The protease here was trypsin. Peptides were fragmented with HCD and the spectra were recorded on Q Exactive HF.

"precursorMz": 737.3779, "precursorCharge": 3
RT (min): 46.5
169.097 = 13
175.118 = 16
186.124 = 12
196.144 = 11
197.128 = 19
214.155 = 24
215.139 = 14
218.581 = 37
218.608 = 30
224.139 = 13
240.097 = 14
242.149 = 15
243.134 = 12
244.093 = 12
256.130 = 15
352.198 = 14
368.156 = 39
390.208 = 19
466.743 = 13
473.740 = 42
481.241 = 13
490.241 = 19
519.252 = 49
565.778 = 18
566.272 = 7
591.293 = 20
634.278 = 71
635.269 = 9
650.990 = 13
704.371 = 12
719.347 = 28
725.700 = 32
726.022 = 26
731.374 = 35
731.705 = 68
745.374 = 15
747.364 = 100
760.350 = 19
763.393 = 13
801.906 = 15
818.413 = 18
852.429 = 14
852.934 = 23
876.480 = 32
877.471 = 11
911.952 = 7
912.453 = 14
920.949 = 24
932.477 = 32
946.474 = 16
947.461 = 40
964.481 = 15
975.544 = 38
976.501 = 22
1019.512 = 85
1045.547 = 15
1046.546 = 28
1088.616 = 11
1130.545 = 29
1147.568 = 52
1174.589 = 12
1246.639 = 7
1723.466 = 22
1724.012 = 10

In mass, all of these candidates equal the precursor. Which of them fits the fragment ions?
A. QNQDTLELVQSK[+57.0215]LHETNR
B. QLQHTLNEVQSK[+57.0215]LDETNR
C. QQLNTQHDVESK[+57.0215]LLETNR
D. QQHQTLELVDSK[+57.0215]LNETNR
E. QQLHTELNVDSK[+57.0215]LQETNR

Candidate B, QLQHTLNEVQSK[+57.0215]LDETNR. Matched ions (b and y): 3 for A, 16 for B, 4 for C, 3 for D and 9 for E.

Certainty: 90%
Ion assignments:
175.118,y1
197.128,int(TL-18)
214.155,a2
215.139,int(TL)
224.139,b2-18
242.149,b2
244.093,int(NE)
352.198,b3-18
390.208,y3
466.743,y7^2
473.740,b8-18^2
490.241,b4-17
519.252,y4
565.778,y9-17^2
591.293,b5-17
634.278,y5
704.371,b6-17
731.374,precursor-18^3
731.705,precursor-17^3
745.374,y12^2
747.364,y6
801.906,y13^2
818.413,b7-17
852.429,y14^2
852.934,y14^2 iso1
911.952,y15-18^2
912.453,y15-17^2
920.949,y15^2
932.477,y7
946.474,b8-18
947.461,b8-17
964.481,b8
1019.512,y8
1045.547,b9-18
1130.545,y9-17
1147.568,y9
1174.589,b10-17
1246.639,y10